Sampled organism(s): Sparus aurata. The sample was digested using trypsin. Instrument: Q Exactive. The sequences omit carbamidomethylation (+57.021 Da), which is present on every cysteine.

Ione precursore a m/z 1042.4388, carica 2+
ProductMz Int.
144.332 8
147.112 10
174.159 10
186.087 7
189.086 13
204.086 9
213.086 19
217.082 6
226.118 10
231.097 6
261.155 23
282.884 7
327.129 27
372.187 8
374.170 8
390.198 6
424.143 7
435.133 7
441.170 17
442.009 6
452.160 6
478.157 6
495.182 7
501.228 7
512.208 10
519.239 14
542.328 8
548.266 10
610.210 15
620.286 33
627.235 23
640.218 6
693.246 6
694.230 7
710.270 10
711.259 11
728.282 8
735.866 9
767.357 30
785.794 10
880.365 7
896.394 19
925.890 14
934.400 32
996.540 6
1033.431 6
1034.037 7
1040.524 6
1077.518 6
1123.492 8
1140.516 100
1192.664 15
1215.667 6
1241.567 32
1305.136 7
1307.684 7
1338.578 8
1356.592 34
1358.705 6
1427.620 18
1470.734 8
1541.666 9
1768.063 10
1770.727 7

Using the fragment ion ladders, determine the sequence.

Precursor record: m/z 1042.4388 | charge 2+ | neutral mass 2082.863 Da.

The y series goes from the C-terminus, and its starting value is water plus a proton (19.018):
y1 147.112: +128.094 = K
y2 261.155: +114.043 = N
y3 390.198: +129.043 = E
y4 519.239: +129.041 = E
y5 620.286: +101.047 = T
y6 767.357: +147.071 = F
y7 896.394: +129.037 = E
y9 1140.516: +244.122 = possibly F + P, or L/I + M
y10 1241.567: +101.051 = T
y11 1356.592: +115.025 = D
y12 1427.620: +71.028 = A
y13 1541.666: +114.046 = N
y15 1770.727: +229.061 = possibly D + N
Taking the last y ion from MH+ leaves 313.14 = a stretch that the mass alone does not identify

The b ladder begins at 1.007 (a proton) and is read from the N-terminus:
b2 217.082: +216.075 = possibly D + T, or E + S
b 728.282: +511.200 = a stretch that the mass alone does not identify

Given the precursor mass, the b ion at 217.082 and the y ion at 1770.727 break bonds that are 97.07 apart: P

These steps get as far as [216.075 Da]P[229.061 Da]NADT[244.122 Da]EFTEENK, leaving the gaps open.

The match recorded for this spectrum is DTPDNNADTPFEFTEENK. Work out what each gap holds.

DT weighs 216.075, for the gap of 216.075.
DN weighs 229.070, for the gap of 229.061.
PF weighs 244.121, for the gap of 244.122.
The whole peptide comes to 2082.865 Da, against 2082.863 measured.

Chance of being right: 99%
Ions assigned: 147.112 [y1] | 186.087 [int. NA] | 189.086 [a2] | 213.086 [int. PD] | 217.082 [b2] | 231.097 [int. TE] | 261.155 [y2] | 327.129 [int. PDN] | 372.187 [y3-18] | 374.170 [int. PFE] | 390.198 [y3] | 441.170 [int. PDNN] | 501.228 [y4-18] | 512.208 [int. PDNNA] | 519.239 [y4] | 620.286 [y5] | 627.235 [int. PDNNAD] | 640.218 [b6-17] | 710.270 [b7-18] | 711.259 [b7-17] | 728.282 [b7] | 767.357 [y6] | 896.394 [y7] | 925.890 [y16-17^2] | 934.400 [y16^2] | 1033.431 [parent-18^2] | 1123.492 [y9-17] | 1140.516 [y9] | 1241.567 [y10] | 1338.578 [y11-18] | 1356.592 [y11] | 1427.620 [y12] | 1541.666 [y13] | 1770.727 [y15]